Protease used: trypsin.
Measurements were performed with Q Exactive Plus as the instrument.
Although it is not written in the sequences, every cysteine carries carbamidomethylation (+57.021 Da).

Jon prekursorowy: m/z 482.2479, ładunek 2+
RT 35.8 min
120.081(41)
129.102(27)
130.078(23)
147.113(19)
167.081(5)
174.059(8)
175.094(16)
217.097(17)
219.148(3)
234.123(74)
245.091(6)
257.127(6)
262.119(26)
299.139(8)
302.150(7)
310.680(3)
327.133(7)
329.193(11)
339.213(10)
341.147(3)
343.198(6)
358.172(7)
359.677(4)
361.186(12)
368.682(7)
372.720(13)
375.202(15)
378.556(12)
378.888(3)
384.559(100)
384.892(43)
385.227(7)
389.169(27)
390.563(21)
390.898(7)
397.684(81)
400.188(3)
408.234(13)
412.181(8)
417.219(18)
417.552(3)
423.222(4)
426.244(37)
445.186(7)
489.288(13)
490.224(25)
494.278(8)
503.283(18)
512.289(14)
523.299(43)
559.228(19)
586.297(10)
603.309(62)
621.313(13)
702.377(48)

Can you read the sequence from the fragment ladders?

Precursor m/z = 482.2479, charge = 2+, neutral mass = 962.481 Da.

Starting from water plus a proton (19.018), the y series reads from the C-terminus:
y1 147.113: +128.095 = K
y3 375.202: +228.089 = a gap that could be M + P, or N + N
y4 490.224: +115.022 = D
y5 603.309: +113.085 = L/I
y6 702.377: +99.068 = V
Last y ion to whole peptide (MH+): 261.11 = a gap that could be F + N

b-ion series, N-terminus onward, starting at 1.007 (a proton):
b2 262.119: +261.112 = a gap that could be F + N
b3 361.186: +99.067 = V

These singly charged ions give only part of the sequence: [261.112 Da]VLD[228.089 Da]K. Any L could be I.

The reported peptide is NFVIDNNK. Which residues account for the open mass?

261.112: NF, 261.111 by calculation
228.089: NN, 228.086 by calculation
The whole peptide comes to 962.482 Da, against 962.481 measured.

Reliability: 0.99
Assigned peaks: a2 = 234.123, y5 = 603.309, y6 = 702.377, imm. F = 120.081, y1-H2O = 129.102, b2 = 262.119, y4 = 490.224, y1 = 147.113, y3 = 375.202, b3 = 361.186, y3-NH3 = 358.172, b2-NH3 = 245.091